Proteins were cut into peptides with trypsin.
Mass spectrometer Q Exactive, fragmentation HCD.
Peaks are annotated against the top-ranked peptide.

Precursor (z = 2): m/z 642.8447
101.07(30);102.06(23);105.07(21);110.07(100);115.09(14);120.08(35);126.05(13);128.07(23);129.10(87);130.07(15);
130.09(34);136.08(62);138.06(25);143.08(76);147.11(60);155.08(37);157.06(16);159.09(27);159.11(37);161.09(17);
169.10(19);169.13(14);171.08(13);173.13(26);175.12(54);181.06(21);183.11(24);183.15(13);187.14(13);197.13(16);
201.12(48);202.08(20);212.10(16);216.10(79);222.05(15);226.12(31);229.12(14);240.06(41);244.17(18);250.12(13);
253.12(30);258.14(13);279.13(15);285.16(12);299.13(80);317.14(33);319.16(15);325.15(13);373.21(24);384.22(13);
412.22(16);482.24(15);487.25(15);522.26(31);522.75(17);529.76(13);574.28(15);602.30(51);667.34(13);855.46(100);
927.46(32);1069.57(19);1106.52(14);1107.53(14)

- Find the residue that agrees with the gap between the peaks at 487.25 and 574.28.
  A difference of 87.03 is observed; it matches serine (S), residue mass 87.03.

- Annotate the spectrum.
  147.11 → y1
373.21 → y3
487.25 → y4
574.28 → y5
855.46 → y8
1069.57 → y10
216.10 → b2
317.14 → b3
129.10 → y1-H2O
130.09 → y1-NH3
258.14 → y2-H2O
299.13 → b3-H2O
412.22 → b4-H2O
101.07 → imm Q
102.06 → imm E

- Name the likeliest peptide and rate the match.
  SQTLPALSNPEK
Chance of being right: 99%

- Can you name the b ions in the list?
  b2 and b3.